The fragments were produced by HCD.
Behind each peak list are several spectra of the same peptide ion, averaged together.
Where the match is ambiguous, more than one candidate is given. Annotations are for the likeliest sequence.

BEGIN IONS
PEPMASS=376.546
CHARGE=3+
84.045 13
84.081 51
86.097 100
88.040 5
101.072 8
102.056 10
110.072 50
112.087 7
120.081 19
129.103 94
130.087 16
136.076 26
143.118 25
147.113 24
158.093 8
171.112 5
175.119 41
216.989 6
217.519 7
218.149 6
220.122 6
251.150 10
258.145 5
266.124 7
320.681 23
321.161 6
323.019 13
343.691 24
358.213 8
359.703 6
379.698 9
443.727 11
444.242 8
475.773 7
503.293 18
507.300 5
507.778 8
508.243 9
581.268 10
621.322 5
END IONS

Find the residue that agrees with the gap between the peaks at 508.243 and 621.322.
With a residue mass of 113.084, leucine or isoleucine (L/I) matches the gap of 113.079.

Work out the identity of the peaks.
147.113 y1 +K, 508.243 y4 +VM(ox)D, 621.322 y5 +I, 379.698 y6^2+ +H, 443.727 y8^2+ +GA, 507.778 y9^2+ +K, 507.300 b5, 129.103 y1-18, 130.087 y1-17, 444.242 y4-64, 475.773 y9-64^2+, 266.124 GAH internal, 84.081 immonium K-17, 86.097 immonium L/I, 88.040 immonium D, 110.072 immonium H

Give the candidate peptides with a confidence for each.
LKGAHIVM(ox)DK (firm)